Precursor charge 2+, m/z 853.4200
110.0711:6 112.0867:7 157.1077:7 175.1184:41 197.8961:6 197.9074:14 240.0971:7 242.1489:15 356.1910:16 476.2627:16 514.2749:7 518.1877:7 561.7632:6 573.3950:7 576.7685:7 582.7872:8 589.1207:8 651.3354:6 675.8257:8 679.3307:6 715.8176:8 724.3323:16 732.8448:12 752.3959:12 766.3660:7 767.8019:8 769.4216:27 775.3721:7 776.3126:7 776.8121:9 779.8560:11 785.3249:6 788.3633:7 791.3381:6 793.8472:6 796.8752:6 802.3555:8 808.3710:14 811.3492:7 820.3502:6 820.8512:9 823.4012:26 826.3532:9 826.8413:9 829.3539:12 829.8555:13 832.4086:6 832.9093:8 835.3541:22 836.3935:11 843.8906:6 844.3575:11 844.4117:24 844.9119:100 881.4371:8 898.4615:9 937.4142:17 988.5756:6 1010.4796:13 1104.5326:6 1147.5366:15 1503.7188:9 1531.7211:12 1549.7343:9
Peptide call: IQNWHEEHRGMLR [almost certain, 99%]
Mods: none
Theoretical neutral mass: 1704.8267 Da
Matched intensity: 59%
Backbone bonds with an ion: 9 of 12
Protein match: Radixin (RDX, P35241)
Organism: Homo sapiens
Observed mass: 1704.825 Da
Explained peaks:
110.0711	imm H
112.0867	imm R-NH3
157.1077	y(1)-H2O
175.1184	y(1)
242.1489	b(2)
356.1910	b(3)
476.2627	y(4)
582.7872	y(9)++
651.3354	a(5)
675.8257	y(10)++
679.3307	b(5)
724.3323	y(11)-NH3++
732.8448	y(11)++
752.3959	y(6)-NH3
766.3660	b(12)++
769.4216	y(6)
788.3633	y(12)-NH3++
791.3381	b(6)-NH3
796.8752	y(12)++
808.3710	b(6)
844.4117	precursor-H2O++
844.9119	precursor-NH3++
881.4371	y(7)-NH3
898.4615	y(7)
937.4142	b(7)
1010.4796	y(8)-NH3
1147.5366	y(9)-NH3
1503.7188	a(12)
1531.7211	b(12)

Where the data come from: The sample analysed here came from Homo sapiens. Proteolysis was carried out with trypsin. The technique used to fragment the peptides was HCD.